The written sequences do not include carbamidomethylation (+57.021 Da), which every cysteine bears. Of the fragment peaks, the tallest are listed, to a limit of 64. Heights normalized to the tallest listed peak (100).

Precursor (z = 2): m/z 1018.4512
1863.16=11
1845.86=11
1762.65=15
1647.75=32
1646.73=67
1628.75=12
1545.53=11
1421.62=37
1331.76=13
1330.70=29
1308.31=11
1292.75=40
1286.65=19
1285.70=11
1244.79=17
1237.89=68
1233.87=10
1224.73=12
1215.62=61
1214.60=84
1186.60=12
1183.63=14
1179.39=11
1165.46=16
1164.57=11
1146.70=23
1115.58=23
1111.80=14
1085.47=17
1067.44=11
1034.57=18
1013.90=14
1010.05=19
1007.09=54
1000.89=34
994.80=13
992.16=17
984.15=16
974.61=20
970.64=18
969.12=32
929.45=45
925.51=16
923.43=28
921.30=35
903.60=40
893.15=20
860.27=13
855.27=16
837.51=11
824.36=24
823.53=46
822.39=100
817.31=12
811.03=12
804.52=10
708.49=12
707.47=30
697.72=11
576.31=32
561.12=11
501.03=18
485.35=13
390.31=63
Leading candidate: IEEQDEEELVDMWNTR
Probability: 99%
Other possibilities: none
PTMs: none; Precursor error: +1.9 ppm; Intensity explained: 45%; Backbone bonds with an ion: 8 of 15; From protein: Lar family restriction alleviation protein (B2M23_00075, A0AAC9QQS9); Species: Eubacterium limosum; Measured neutral mass: 2034.888 Da; Order not shown by the fragments: I1-D5, N14-R16
Annotated peaks: 390.31 y3, 576.31 y4, 707.47 y5, 708.49 y5 13C, 822.39 y6, 823.53 y6 13C, 855.27 b7-H2O, 921.30 y7, 1034.57 y8, 1115.58 b9, 1186.60 a10, 1214.60 b10, 1215.62 b10 13C, 1292.75 y10, 1421.62 y11, 1628.75 b13-H2O, 1646.73 b13, 1647.75 b13 13C

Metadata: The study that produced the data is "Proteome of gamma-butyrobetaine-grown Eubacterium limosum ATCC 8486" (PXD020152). The material is from Eubacterium limosum. The sample: strain: ATCC 8486; genome: CP019962.1; material: cells; treatment: gamma-butyrobetaine as growth substrate; dose: 50 mM; medium: defined anaerobic low salt medium. The proteins underwent trypsin digestion. Spectrometer: Orbitrap Fusion. MS2 resolution: low (0.5 m/z tolerance).